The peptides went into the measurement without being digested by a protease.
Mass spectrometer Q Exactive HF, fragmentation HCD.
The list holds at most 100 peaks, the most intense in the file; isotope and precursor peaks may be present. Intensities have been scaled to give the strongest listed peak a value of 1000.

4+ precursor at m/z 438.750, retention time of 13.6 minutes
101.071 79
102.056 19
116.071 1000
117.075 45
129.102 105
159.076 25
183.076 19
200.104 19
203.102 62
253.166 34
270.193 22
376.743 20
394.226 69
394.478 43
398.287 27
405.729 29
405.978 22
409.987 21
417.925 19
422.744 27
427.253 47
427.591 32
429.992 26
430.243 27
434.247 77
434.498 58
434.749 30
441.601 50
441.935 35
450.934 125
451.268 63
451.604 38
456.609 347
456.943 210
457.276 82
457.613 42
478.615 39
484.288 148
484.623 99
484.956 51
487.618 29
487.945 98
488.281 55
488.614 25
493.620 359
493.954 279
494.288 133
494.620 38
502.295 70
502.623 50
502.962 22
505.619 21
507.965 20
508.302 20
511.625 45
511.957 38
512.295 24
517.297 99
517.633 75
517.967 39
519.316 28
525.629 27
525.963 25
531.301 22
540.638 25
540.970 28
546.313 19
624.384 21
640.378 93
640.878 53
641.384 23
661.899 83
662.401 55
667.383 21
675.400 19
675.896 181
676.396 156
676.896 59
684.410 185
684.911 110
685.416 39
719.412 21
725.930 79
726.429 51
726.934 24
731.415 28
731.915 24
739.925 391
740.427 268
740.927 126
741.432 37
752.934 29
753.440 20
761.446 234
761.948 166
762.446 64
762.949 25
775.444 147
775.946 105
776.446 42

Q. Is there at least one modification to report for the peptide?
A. None.

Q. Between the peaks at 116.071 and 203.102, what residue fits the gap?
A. The match is serine (S): gap 87.031, residue mass 87.032.

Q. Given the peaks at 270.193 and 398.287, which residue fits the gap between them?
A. Between the peaks lies a gap of 128.094, matching lysine (K), for which the residue mass is 128.095.

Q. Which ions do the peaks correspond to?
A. {"116.071": "y1 +P", "203.102": "y2 +S", "270.193": "b2 +LR", "398.287": "b3 +K", "624.384": "b5 +PE", "376.743": "b6^2 +K", "519.316": "b8^2 +ER", "640.378": "b10^2 +IE", "427.253": "b10^3", "675.896": "b11^2 +A", "450.934": "b11^3", "739.925": "b12^2 +Q", "493.620": "b12^3", "775.444": "b13^2 +A", "517.297": "b13^3", "546.313": "b14^3 +S", "253.166": "b2-NH3", "667.383": "b11-NH3^2", "731.415": "b12-NH3^2", "434.247": "p-H2O^4", "434.498": "p-NH3^4", "159.076": "int. AS", "200.104": "int. AQ", "101.071": "Q immonium", "102.056": "E immonium", "117.075": "y1 isotope", "427.591": "b10^3 isotope", "434.749": "p-NH3^4 isotope", "451.268": "b11^3 isotope", "451.604": "b11^3 2nd isotope", "493.954": "b12^3 isotope", "494.288": "b12^3 2nd isotope", "494.620": "b12^3 3rd isotope", "517.633": "b13^3 isotope", "517.967": "b13^3 2nd isotope", "640.878": "b10^2 isotope", "641.384": "b10^2 2nd isotope", "676.396": "b11^2 isotope", "676.896": "b11^2 2nd isotope", "731.915": "b12-NH3^2 isotope", "740.427": "b12^2 isotope", "740.927": "b12^2 2nd isotope", "741.432": "b12^2 3rd isotope", "775.946": "b13^2 isotope", "776.446": "b13^2 2nd isotope"}

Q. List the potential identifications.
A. LRKPEKERIEAQASP - 0.99